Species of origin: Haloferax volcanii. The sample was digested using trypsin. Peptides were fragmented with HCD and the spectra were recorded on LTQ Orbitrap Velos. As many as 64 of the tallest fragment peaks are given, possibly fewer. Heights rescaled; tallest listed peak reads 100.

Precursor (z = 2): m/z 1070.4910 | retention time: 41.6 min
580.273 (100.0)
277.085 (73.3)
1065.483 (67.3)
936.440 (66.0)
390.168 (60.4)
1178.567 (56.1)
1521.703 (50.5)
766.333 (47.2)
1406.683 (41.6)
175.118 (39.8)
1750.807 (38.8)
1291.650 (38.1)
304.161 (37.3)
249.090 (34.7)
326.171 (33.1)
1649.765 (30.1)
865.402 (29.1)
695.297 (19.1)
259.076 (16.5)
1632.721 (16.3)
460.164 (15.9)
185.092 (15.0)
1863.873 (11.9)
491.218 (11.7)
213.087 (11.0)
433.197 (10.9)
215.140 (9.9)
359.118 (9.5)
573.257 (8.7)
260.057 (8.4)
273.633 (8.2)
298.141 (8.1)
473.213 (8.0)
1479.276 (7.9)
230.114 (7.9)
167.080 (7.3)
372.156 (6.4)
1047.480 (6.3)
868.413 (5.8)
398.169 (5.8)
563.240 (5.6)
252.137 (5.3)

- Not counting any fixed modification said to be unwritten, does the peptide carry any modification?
  Yes, the peptide has oxidation on M1.

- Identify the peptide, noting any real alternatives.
  M[Oxidation]ELTQDDLLEAVADFEER (confidence 99%)

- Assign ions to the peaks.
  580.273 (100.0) y4
277.085 (73.3) b2
1065.483 (67.3) y9
936.440 (66.0) y8
390.168 (60.4) b3
1178.567 (56.1) y10
1521.703 (50.5) y13
766.333 (47.2) y6
1406.683 (41.6) y12
175.118 (39.8) y1
1750.807 (38.8) y15
1291.650 (38.1) y11
304.161 (37.3) y2
249.090 (34.7) a2
326.171 (33.1) b3-CH4SO
1649.765 (30.1) y14
865.402 (29.1) y7
695.297 (19.1) y5
259.076 (16.5) b2-H2O
1632.721 (16.3) y14-NH3
460.164 (15.9) internal-TQDD
185.092 (15.0) unknown
1863.873 (11.9) unknown
491.218 (11.7) b4
213.087 (11.0) b2-CH4SO
433.197 (10.9) unknown
215.140 (9.9) internal-LT
359.118 (9.5) internal-QDD
573.257 (8.7) unknown
260.057 (8.4) unknown
273.633 (8.2) unknown
298.141 (8.1) unknown
473.213 (8.0) unknown
1479.276 (7.9) unknown
230.114 (7.9) internal-TQ
167.080 (7.3) unknown
372.156 (6.4) b3-H2O
1047.480 (6.3) y9-H2O
868.413 (5.8) unknown
398.169 (5.8) unknown
563.240 (5.6) y4-NH3
252.137 (5.3) unknown

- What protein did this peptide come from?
  ATP-binding protein (JK351_12610, A0A8T5CEP5), residues 406 to 423; the same sequence is also encoded elsewhere (other genes: 1).

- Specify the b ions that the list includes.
  b2, b3 and b4.

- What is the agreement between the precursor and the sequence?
  Since the calculated m/z is 1070.4912, the error works out to -0.2 ppm.

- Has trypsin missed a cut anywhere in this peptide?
  It has none.